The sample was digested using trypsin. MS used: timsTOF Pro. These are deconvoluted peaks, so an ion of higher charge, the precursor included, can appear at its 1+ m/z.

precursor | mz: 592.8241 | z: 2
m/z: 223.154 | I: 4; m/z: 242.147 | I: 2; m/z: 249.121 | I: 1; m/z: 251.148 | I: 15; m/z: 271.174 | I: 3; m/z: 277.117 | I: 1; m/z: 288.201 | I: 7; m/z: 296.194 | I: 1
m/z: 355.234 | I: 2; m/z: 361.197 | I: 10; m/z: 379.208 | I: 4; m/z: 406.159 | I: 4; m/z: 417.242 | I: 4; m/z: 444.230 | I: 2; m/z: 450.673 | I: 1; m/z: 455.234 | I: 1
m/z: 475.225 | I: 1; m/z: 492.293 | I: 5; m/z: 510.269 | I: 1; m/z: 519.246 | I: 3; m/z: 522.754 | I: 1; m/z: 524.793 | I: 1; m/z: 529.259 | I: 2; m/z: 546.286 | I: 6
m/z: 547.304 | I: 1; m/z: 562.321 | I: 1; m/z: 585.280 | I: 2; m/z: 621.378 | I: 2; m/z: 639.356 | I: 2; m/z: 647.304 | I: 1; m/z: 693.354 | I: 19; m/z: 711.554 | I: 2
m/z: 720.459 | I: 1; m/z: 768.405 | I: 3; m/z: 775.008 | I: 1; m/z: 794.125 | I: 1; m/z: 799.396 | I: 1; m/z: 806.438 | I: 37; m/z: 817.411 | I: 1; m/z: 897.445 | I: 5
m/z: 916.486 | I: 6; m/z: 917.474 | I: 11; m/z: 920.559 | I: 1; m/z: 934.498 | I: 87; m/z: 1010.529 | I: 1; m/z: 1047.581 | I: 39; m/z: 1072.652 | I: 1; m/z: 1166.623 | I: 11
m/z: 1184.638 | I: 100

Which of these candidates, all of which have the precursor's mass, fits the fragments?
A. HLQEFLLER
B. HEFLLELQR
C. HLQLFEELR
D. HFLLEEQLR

C (HLQLFEELR). How many b and y ions does each candidate match? 8 for A, 2 for B, 14 for C and 4 for D.

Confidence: 99%
Ions assigned: 288.201 is y2 | 417.242 is y3 | 546.286 is y4 | 693.354 is y5 | 806.438 is y6 | 934.498 is y7 | 1047.581 is y8 | 251.148 is b2 | 379.208 is b3 | 492.293 is b4 | 639.356 is b5 | 768.405 is b6 | 897.445 is b7 | 1010.529 is b8 | 271.174 is y2-NH3 | 529.259 is y4-NH3 | 916.486 is y7-H2O | 917.474 is y7-NH3 | 361.197 is b3-H2O | 223.154 is a2 | 1184.638 is p | 242.147 is internal LQ | 249.121 is internal FE-CO | 277.117 is internal FE | 355.234 is internal LQL | 406.159 is internal FEE | 519.246 is internal LFEE